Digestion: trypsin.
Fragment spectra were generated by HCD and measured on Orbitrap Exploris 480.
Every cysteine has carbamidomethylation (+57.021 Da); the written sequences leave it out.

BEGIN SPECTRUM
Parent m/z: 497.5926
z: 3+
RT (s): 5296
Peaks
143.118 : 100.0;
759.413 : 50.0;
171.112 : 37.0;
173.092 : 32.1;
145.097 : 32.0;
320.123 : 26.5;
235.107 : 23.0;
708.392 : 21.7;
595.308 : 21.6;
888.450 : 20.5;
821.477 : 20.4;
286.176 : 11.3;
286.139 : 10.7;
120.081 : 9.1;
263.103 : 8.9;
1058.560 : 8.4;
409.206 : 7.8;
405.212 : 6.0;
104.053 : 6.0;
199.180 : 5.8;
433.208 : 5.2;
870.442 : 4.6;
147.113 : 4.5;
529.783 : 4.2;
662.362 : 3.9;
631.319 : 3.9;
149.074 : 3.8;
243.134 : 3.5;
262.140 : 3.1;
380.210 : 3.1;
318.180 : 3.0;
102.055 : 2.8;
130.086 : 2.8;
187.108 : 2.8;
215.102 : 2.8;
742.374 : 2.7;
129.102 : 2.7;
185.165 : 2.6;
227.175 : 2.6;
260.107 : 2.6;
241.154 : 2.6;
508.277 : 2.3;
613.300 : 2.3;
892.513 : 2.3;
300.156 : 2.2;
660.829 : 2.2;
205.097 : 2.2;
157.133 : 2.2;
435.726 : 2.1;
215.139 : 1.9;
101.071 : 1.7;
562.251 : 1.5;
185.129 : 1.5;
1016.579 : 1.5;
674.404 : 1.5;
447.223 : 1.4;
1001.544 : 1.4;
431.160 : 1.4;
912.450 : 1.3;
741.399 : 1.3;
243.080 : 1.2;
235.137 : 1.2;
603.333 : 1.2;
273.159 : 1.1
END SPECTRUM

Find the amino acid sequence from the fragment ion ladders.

Precursor record: m/z 497.5926 | charge 3+ | neutral mass 1489.756 Da.

y ladder, read from the C-terminal end, beginning with water plus a proton (19.018):
y1 147.113: +128.095 = K
y2 262.140: +115.027 = D
y3 409.206: +147.066 = F
y5 662.362: +253.156 = tentatively P + R, order unknown
y6 759.413: +97.051 = P
y7 888.450: +129.037 = E
y8 1001.544: +113.094 = L/I
y9 1058.560: +57.016 = G
What remains between the final y ion and the whole peptide (MH+)? 432.20 = a gap, not read here

Start at 1.007 (a proton) and follow the b series from the N-terminus:
b2 171.112: +170.105 = tentatively A + V, or G + L/I, order unknown
b3 286.139: +115.027 = D
b4 433.208: +147.069 = F

Result: [gap 170.105]DFGLEP[gap 253.156]FDK, incomplete where a mass is shown. Read L as L or I.

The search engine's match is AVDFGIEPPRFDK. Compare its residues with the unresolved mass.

170.105: AV, 170.106 by calculation
253.156: PR, 253.154 by calculation
Calculated mass 1489.757 Da; observed 1489.756 Da.

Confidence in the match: 0.99
Peaks accounted for:
  143.118 a2
  759.413 y6
  171.112 b2
  320.123 internal DFG
  235.107 internal DF-28
  888.450 y7
  286.139 b3
  120.081 imm F
  263.103 internal DF
  1058.560 y9
  409.206 y3
  405.212 a4
  433.208 b4
  870.442 y7-18
  147.113 y1
  529.783 y9(2+)
  662.362 y5
  243.134 internal IE
  262.140 y2
  380.210 y6(2+)
  318.180 internal FGI
  102.055 imm E
  130.086 y1-17
  187.108 internal VD-28
  215.102 internal VD
  129.102 y1-18
  300.156 internal GIE
  660.829 y11(2+)
  205.097 internal FG
  435.726 y7-18(2+)
  215.139 internal IE-28
  447.223 internal FGIE
  1001.544 y8
  741.399 y6-18
Probably mixed in: TALISVFDK/2 at m/z 497.28, with b2 173.092, b3 286.176, y4 508.277, y5 595.308, y6 708.392, y7 821.477, y8 892.513